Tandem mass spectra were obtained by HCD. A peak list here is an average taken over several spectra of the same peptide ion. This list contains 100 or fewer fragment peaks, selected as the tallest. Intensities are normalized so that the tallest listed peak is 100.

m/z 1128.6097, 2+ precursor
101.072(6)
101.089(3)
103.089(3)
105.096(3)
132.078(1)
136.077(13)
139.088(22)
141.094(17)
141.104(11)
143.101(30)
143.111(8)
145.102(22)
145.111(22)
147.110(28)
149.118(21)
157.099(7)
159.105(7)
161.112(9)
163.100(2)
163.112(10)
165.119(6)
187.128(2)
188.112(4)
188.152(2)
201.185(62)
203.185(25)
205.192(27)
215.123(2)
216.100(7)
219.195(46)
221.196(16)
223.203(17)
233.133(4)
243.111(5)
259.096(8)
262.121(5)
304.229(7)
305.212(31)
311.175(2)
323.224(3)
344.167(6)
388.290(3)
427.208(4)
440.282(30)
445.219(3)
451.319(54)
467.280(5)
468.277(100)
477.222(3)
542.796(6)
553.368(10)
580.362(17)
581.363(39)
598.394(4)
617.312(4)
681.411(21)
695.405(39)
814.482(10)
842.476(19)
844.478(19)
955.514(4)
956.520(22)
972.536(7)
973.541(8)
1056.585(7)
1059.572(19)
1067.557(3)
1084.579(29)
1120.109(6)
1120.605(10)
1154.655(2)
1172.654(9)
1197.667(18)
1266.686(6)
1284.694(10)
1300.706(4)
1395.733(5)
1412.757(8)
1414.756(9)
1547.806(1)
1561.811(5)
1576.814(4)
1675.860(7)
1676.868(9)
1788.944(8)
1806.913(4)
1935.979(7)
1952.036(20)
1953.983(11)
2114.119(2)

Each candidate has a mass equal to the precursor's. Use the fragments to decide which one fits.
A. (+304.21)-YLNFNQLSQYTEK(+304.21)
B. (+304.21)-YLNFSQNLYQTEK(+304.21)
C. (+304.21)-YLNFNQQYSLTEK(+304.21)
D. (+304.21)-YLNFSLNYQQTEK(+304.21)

(+304.21)-YLNFNQLSQYTEK(+304.21), choice A.

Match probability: 0.99
Assignments: 468.277 -> b1; 451.319 -> y1; 695.405 -> b3; 581.363 -> b2; 305.212 -> whole tag; 440.282 -> a1; 1084.579 -> b6; 956.520 -> b5; 681.411 -> y3; 1059.572 -> y6; 842.476 -> b4; 844.478 -> y4; 1197.667 -> b7; 580.362 -> y2; 136.077 -> imm(Y); 1284.694 -> b8; 814.482 -> a4; 1120.605 -> prec-NH3 2+ isotope; 553.368 -> a2; 1172.654 -> y7; 1414.756 -> y9; 1676.868 -> b11; 1412.757 -> b9; 1788.944 -> y12; 973.541 -> y5 isotope; 972.536 -> y5; 1675.860 -> y11; 216.100 -> int(SQ); 1056.585 -> a6; 1120.109 -> prec-NH3 2+; 1266.686 -> b8-H2O; 101.072 -> imm(Q); 243.111 -> int(NQ); 262.121 -> int(NF); 1561.811 -> y10; 1395.733 -> b9-NH3; 1300.706 -> y8; 955.514 -> y5-NH3; 1067.557 -> b6-NH3; 1154.655 -> y7-H2O